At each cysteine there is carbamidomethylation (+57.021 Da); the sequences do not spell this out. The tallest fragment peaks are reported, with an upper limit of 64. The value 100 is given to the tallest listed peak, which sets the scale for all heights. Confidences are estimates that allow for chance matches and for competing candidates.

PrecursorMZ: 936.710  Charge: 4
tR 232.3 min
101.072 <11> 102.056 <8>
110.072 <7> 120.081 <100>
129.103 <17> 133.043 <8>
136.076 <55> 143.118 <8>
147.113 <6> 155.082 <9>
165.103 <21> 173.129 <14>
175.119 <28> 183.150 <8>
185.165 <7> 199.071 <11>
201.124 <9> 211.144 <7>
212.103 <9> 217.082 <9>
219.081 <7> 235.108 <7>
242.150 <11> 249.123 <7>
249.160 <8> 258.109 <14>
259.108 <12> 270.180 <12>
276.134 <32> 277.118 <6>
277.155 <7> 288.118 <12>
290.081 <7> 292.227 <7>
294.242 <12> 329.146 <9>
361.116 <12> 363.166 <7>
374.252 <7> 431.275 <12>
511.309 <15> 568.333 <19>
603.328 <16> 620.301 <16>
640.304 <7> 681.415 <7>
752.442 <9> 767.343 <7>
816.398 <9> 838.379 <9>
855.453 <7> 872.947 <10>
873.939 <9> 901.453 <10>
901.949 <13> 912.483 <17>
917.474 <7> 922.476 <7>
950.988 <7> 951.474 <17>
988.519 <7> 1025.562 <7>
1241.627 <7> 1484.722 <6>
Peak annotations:
m/z 101.072: immonium Q
m/z 102.056: immonium E
m/z 110.072: immonium H
m/z 120.081: immonium F
m/z 133.043: immonium C(cam)
m/z 136.076: immonium Y
m/z 175.119: y1
m/z 259.108: b2-17
m/z 270.180: internal LVG
m/z 276.134: b2
m/z 329.146: internal QEA
m/z 361.116: internal EAC
m/z 363.166: b3
m/z 374.252: y3
m/z 511.309: y4
m/z 620.301: b6
m/z 855.453: y7
m/z 872.947: y15^2
m/z 922.476: y16^2
Hits: {"FQSSAVMALQEACEAYLVGLFEDTNLCAIHAKR as its M+1 isotope": "90%"}
Mods: only the fixed ones; Matched intensity: 45%; From protein: Histone H3.1 (H3C1, P68431); Protein positions: 85-117; Taxon: Homo sapiens; Neutral mass: 3742.811 Da (M+1 peak)

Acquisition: Source species: Homo sapiens. Sample details: material: peripheral blood mononuclear cells; treatment: inflammatory stimulation; extract: nuclear proteins; method: Q Exactive LC-MS/MS. The peptides result from digestion with trypsin. Fragmentation | HCD.